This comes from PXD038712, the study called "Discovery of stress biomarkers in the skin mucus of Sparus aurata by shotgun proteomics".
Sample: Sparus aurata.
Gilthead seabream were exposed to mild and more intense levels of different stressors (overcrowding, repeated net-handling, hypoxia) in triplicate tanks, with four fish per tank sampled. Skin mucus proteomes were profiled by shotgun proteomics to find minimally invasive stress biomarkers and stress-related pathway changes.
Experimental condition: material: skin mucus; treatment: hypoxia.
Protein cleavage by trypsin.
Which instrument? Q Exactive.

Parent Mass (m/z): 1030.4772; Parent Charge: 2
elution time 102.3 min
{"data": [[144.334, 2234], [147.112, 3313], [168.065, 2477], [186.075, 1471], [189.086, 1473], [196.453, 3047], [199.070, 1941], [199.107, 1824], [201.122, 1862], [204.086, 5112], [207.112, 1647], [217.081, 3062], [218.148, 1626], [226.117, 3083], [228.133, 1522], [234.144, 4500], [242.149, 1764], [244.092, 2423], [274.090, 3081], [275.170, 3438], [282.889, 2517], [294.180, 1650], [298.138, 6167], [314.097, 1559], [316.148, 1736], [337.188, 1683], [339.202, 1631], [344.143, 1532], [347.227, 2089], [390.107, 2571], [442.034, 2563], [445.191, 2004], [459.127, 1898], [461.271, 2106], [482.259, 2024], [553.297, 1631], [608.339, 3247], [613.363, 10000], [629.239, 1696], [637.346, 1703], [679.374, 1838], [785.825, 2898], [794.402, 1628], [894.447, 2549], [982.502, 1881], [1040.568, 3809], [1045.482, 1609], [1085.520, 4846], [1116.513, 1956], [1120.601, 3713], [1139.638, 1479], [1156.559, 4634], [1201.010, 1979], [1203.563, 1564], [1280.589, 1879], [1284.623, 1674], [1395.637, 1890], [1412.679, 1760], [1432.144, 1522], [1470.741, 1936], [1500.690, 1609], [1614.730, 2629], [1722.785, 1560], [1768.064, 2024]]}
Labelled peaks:
147.112,y_1
275.170,y_2
390.107,b_3
459.127,b_4-H2O
613.363,y_5
1040.568,y_9
1139.638,y_10
1470.741,y_13
Candidate: C[Carbamidomethyl]NDSLDDTVAENLPQIQK
Probability correct: 0.90
Elemental formula: C84H138N24O34S
Mass error: -6.3 ppm
Intensity explained: 18%
Backbone bonds with an ion: 7 of 17
From protein: Neoverrucotoxin subunit beta-like (LOC115571486, A0A671Y9P0)
Position in protein: 283-300
Stretches of unproven order: C1-D3, S4-L5, D6-T8, A10-L13, P14-I16